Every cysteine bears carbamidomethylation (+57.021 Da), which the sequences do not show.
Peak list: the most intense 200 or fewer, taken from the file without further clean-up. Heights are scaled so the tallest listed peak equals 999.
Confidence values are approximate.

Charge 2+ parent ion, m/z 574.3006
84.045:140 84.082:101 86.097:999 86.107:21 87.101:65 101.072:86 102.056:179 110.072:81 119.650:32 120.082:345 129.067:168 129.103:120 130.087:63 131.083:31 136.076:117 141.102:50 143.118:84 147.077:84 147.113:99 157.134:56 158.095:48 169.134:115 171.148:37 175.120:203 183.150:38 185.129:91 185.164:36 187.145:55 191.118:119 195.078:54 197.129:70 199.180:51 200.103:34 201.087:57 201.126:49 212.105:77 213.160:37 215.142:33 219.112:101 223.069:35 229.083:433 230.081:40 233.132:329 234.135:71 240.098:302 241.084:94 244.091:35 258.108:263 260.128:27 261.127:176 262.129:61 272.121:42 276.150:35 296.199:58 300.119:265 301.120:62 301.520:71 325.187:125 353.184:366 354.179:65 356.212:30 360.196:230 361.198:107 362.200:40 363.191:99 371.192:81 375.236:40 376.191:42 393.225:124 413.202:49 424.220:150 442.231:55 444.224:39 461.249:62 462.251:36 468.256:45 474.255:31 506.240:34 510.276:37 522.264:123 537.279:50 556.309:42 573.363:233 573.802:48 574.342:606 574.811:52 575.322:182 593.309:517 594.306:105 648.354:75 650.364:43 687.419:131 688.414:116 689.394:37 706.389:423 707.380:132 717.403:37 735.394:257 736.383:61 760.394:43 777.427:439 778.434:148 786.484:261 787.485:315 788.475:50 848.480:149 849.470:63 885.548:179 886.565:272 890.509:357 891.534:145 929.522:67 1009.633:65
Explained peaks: [(147.113, "y1"), (276.150, "y2"), (363.191, "y3"), (648.354, "y6"), (735.394, "y7"), (848.480, "y8"), (229.083, "b2"), (300.119, "b3"), (413.202, "b4"), (129.103, "y1-H2O"), (130.087, "y1-NH3"), (201.087, "a2"), (272.121, "a3"), (84.045, "Imm-E-H2O"), (84.082, "Imm-K-NH3"), (86.097, "Imm-L/I"), (102.056, "Imm-E"), (87.101, "Imm-L/I 13C"), (301.120, "b3 13C")]
Likeliest peptide: (+27.99)-EAALSTALSEK [90%]
PTMs: formylation on the N-terminus
Calculated monoisotopic mass: 1146.5768 Da
Precursor error: +8.5 ppm
Bond coverage: 7 of 10
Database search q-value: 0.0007
Taxon: Homo sapiens

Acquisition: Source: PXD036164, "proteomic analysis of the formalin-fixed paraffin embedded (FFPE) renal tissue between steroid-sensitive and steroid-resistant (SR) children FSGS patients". The sample was sourced from Homo sapiens. Sample conditions: material: kidney biopsy, formalin-fixed paraffin-embedded; clinical group: focal segmental glomerulosclerosis (children). The protease here was trypsin. These are HCD spectra acquired on Q Exactive HF.